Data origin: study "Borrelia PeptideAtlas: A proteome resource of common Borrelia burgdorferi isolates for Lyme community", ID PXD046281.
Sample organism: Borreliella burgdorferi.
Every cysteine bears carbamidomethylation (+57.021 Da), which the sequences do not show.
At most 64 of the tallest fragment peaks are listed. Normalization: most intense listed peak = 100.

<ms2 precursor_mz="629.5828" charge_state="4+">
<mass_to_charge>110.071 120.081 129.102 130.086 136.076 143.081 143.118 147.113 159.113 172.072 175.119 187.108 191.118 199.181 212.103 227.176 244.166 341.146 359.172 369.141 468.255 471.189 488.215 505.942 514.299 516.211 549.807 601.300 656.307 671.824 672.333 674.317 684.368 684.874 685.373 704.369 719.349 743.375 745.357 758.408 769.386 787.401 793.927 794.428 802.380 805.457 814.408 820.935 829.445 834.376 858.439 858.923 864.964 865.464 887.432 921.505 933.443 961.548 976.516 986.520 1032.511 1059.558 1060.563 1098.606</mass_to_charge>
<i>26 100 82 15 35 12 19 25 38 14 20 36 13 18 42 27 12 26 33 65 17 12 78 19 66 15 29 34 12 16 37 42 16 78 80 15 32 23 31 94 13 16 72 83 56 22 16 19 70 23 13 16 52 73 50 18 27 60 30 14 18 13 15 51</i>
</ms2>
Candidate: unassigned
Neutral mass: 2514.302 Da